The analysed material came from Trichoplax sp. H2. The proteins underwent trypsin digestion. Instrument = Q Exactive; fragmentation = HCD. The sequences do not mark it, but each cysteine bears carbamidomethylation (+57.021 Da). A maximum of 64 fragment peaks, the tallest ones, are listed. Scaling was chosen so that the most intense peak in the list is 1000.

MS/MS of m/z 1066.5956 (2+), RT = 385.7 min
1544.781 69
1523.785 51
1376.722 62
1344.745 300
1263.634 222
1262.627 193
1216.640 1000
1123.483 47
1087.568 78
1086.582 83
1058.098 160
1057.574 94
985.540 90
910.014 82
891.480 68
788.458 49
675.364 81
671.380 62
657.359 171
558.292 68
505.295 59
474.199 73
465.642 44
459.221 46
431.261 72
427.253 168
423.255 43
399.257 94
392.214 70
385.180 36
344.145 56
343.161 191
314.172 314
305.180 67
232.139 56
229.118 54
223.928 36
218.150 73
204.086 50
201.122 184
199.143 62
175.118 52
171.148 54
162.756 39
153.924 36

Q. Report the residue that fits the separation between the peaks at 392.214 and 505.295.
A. The spacing comes out at 113.081. That corresponds to leucine or isoleucine (L/I), residue mass 113.084.

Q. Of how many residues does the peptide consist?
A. Residues: 20.

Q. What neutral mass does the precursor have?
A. 2131.177 Da, from (m/z − 1.00728) × 2.

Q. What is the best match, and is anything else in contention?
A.
1. VVDIFTLKPIDGDTILSSAK (confident)

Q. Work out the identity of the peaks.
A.
1216.640 y12
314.172 b3
1344.745 y13
201.122 y2-NH3
657.359 b6-H2O
427.253 b4
1058.098 parent-NH3²⁺
1057.574 parent-H2O²⁺
399.257 a4
910.014 y17²⁺
675.364 b6
218.150 y2
392.214 y4
891.480 y9
305.180 y3
199.143 b2
505.295 y5
171.148 a2
229.118 int. DI
788.458 b7

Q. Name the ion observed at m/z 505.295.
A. The signal at m/z 505.295 is annotated y5: the last 5 residues (LSSAK), charge 1+.

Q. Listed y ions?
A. y2, y3, y4, y5, y9, y12, y13 and y17.

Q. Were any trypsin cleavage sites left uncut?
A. It has none.